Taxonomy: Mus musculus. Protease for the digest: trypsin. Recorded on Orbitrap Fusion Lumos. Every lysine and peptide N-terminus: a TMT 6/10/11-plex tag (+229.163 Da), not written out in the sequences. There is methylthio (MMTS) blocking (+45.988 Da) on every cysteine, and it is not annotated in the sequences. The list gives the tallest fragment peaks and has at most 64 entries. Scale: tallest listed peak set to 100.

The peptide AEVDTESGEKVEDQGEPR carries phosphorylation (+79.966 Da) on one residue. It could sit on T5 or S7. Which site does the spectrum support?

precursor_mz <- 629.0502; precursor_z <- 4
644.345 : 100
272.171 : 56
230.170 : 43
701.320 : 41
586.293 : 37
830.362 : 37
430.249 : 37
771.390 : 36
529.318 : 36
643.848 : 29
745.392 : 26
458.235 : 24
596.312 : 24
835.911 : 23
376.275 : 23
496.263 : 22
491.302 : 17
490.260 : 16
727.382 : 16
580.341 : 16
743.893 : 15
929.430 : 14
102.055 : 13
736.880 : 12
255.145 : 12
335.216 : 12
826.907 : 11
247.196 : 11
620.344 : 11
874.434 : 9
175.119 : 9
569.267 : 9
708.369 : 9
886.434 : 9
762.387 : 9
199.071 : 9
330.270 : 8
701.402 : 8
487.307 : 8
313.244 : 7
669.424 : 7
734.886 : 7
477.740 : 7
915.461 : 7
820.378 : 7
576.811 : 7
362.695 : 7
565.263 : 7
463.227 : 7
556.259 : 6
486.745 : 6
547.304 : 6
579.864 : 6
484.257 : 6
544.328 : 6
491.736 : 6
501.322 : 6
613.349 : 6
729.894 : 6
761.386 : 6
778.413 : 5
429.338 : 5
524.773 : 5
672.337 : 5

Ion evidence (b5 at 745.392, y12++ at 820.378 and b6 at 874.434) fits S7, not T5. S7 is the modified position, so the peptide reads AEVDTES(ph)GEKVEDQGEPR.

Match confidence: 99%
Labelled peaks:
- immonium E, 102.055
- y1, 175.119
- intact tag, 230.170
- y2-NH3, 255.145
- y2, 272.171
- b2, 430.249
- y4, 458.235
- int(EK), 487.307
- a3, 501.322
- b3, 529.318
- int(GEK), 544.328
- y5-NH3, 569.267
- y5, 586.293
- y9++, 643.848
- b4, 644.345
- y6, 701.320
- int(KVED), 701.402
- y10++, 708.369
- b5-H2O, 727.382
- y11++, 736.880
- b10-H3PO4++, 743.893
- b5, 745.392
- y12-H3PO4++, 771.390
- y12++, 820.378
- y7, 830.362
- y13-H3PO4++, 835.911
- b6, 874.434
- y14-H3PO4++, 886.434
- b13-H3PO4++, 915.461
- y8, 929.430